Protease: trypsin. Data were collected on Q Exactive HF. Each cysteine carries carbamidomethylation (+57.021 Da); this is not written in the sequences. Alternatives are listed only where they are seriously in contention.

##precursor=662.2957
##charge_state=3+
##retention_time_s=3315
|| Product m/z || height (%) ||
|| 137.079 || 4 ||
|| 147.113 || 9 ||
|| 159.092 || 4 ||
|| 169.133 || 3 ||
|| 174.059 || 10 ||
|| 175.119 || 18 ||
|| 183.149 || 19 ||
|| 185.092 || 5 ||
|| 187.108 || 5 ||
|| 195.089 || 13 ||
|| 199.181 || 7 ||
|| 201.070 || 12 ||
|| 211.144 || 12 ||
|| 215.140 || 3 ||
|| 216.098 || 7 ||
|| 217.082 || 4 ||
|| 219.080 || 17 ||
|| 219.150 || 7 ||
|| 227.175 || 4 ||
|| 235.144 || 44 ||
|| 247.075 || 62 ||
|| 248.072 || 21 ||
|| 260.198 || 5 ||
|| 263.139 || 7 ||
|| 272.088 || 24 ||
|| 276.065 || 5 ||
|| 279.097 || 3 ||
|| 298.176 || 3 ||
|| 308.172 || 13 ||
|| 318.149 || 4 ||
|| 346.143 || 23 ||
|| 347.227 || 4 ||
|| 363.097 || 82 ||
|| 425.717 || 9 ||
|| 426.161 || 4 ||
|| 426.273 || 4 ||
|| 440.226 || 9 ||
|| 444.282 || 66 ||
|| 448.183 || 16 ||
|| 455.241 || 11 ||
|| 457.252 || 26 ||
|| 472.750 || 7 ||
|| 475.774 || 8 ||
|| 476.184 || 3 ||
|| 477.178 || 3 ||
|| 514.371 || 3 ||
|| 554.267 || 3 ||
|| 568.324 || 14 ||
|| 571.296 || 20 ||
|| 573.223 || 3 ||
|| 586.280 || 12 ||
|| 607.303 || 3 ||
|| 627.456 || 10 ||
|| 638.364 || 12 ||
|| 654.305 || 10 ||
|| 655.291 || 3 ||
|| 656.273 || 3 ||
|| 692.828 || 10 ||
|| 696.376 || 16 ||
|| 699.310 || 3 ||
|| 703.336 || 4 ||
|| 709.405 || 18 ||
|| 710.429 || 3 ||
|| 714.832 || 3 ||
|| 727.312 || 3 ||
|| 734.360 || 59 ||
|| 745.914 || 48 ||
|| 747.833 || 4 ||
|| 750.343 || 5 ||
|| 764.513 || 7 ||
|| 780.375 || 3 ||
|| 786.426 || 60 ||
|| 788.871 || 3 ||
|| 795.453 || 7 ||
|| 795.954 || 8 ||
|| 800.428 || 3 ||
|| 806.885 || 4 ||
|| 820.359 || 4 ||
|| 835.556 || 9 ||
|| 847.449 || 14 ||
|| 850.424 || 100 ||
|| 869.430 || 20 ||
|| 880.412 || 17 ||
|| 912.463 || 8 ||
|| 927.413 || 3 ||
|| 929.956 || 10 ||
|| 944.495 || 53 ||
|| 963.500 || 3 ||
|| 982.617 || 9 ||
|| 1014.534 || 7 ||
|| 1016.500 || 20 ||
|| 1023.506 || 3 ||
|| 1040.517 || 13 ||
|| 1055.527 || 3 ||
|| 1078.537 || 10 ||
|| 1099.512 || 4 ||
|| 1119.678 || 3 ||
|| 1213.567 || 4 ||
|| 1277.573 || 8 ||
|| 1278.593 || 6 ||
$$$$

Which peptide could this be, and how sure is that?
MDVFSQNM[Oxidation]FCAGHPSLK
Confidence: 0.99

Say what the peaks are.
147.113 [y1] | 219.080 [a2] | 247.075 [b2] | 260.198 [y2] | 298.176 [PSL internal] | 318.149 [a3] | 346.143 [b3] | 347.227 [y3] | 426.273 [y4-H2O] | 444.282 [y4] | 477.178 [SQNM[Oxidation] internal] | 638.364 [y6] | 709.405 [y7] | 820.359 [y14++] | 869.430 [y8] | 927.413 [y16++] | 1016.500 [y9] | 1277.573 [y11]
Likely co-fragmented peptide: GHLFLQTDQPIYNPGQR (3+), giving 175.119 [y1] | 195.089 [b2] | 308.172 [b3] | 455.241 [b4] | 457.252 [y4] | 568.324 [b5] | 571.296 [y5] | 734.360 [y6] | 912.463 [b8] | 944.495 [y8] | 1040.517 [b9]